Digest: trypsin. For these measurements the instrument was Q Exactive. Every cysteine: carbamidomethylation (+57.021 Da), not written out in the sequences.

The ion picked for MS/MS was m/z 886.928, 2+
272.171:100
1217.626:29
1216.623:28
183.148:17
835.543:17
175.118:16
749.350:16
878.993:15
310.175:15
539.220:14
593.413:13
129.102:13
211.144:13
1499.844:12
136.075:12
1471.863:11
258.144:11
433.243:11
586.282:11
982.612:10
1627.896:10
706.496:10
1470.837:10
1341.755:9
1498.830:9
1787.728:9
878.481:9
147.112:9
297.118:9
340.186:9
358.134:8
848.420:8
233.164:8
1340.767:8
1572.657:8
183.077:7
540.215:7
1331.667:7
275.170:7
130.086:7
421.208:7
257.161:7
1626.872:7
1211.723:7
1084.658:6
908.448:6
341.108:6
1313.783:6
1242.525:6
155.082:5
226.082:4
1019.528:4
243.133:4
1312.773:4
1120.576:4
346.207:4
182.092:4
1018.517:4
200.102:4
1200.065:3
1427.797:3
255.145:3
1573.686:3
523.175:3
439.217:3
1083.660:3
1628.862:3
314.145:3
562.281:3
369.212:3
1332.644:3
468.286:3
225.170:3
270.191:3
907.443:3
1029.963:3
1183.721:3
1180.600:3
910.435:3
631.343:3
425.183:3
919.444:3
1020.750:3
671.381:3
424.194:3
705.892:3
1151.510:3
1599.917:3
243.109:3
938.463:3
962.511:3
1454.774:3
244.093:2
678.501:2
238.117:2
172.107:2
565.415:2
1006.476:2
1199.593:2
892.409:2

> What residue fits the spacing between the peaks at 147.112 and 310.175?
The spacing of 163.063 matches tyrosine (Y), whose residue mass is 163.063.

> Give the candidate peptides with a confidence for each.
QANQDPTGLVYFEYK (confident)

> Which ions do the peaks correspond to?
y1-H2O 129.102; y1-NH3 130.086; imm Y 136.075; y1 147.112; a2 172.107; b2-H2O 182.092; b2-NH3 183.077; b2 200.102; b3-NH3 297.118; y2 310.175; b3 314.145; internal NQD 358.134; internal PTGL 369.212; y3-H2O 421.208; b4-H2O 424.194; b4-NH3 425.183; internal GLVY 433.243; y3 439.217; b5-H2O 539.220; y4 586.282; internal PTGLVY 631.343; y5 749.350; y6 848.420; b10-H2O 1006.476; y8 1018.517; y8 iso1 1019.528; y10-NH3 1199.593; y10 1216.623; y10 iso1 1217.626; y11 1331.667